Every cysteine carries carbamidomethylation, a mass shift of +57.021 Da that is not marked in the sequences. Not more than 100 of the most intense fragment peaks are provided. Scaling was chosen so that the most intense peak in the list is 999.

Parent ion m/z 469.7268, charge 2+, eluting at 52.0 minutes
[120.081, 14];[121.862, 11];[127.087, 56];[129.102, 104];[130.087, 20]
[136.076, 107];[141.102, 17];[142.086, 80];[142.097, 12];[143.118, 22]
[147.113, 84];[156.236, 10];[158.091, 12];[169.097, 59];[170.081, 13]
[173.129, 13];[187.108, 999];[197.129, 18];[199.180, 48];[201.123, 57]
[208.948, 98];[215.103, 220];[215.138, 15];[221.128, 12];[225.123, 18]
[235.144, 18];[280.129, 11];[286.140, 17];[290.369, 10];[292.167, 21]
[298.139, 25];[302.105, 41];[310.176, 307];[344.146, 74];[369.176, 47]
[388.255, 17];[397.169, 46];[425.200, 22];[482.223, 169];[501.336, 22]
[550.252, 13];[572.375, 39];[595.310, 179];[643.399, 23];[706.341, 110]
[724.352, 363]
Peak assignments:
- 187.108: a2
- 724.352: y6
- 310.176: y2
- 215.103: b2
- 595.310: y5
- 482.223: y4
- 706.341: y6-H2O
- 136.076: imm(Y)
- 129.102: y1-H2O
- 147.113: y1
- 344.146: b3
- 425.200: y3
- 292.167: y2-H2O
- 130.087: y1-NH3
- 286.140: internal-LGD
Assignment: DVELGDYK
Est. probability: 99%
Calculated monoisotopic mass: 937.4393 Da
Mass error: -0.2 ppm
Matched intensity: 76%
Bonds covered: 6 of 7
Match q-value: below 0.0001
Source protein: Large ribosomal subunit protein uL3 (rplC, A0A3Q8CWZ4)
Neutral mass: 937.439 Da
Stretches of unproven order: D1-V2

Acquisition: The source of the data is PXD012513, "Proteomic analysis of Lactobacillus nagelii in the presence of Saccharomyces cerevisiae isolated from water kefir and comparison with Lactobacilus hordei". The sample: organism: Liquorilactobacillus hordei; strain: TMW 1.1822; material: whole culture cells; treatment: none (single culture); time: 10 hour; medium: water kefir medium. enzyme=trypsin. Instrument: Q Exactive HF; fragmentation: HCD.